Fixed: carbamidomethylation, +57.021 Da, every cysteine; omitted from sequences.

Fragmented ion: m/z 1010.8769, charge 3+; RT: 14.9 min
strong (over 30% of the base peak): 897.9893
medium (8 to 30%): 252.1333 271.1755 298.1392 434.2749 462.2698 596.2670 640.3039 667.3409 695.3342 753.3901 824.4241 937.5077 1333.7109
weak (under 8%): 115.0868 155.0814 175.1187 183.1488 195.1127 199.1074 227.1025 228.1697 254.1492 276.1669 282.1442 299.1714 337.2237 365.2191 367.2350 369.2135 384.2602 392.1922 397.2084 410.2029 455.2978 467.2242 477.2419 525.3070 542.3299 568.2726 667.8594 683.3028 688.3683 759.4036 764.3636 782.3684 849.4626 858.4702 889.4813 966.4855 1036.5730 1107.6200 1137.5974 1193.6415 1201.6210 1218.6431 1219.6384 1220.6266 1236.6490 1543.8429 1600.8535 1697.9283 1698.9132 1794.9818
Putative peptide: LR[Deamidated]LASPPSQGEVPPGPLPEAVLALYNSTR, very high
Intensity explained: 76%
Backbone bonds with an ion: 20 of 28
Taxon: Homo sapiens
Residues the ladder does not order: L1-R2, P6-E11, P16-L17, N26-S27
Fragment matches: 155.0814 PG internal | 175.1187 y1 | 195.1127 PP internal | 199.1074 PE-CO internal | 227.1025 PE internal | 252.1333 PPG internal | 254.1492 b2-NH3 | 271.1755 b2 | 276.1669 y2 | 282.1442 SPP internal | 298.1392 PEA internal | 365.2191 PGPL internal | 367.2350 b3-NH3 | 369.2135 LASP internal | 384.2602 b3 | 397.2084 PEAV internal | 410.2029 PPSQ internal | 455.2978 b4 | 462.2698 PPGPL internal | 467.2242 PPSQG internal | 477.2419 y4 | 525.3070 b5-NH3 | 542.3299 b5 | 596.2670 PPSQGE internal | 640.3039 y5 | 753.3901 y6 | 824.4241 y7 | 849.4626 b17++ | 889.4813 b18-NH3++ | 897.9893 b18++ | 937.5077 y8 | 1036.5730 y9 | 1107.6200 y10 | 1137.5974 b11 | 1218.6431 b12-H2O | 1219.6384 b12-NH3 | 1236.6490 b12 | 1333.7109 b13 | 1543.8429 y14 | 1600.8535 y15 | 1697.9283 b17 | 1794.9818 b18

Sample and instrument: Sample species: Homo sapiens. The study examines whether PAD2 enzymatically citrullinates the latency-associated peptide (LAP) of TGF-beta1 and maps the modified arginines. LAP incubated with PAD2 is compared with LAP alone by LC-MS/MS, partly using inclusion-list acquisition. Sample conditions: material: recombinant latency-associated peptide of TGF-beta1. Digestion of the proteins employed trypsin. Fragment ions were generated by HCD.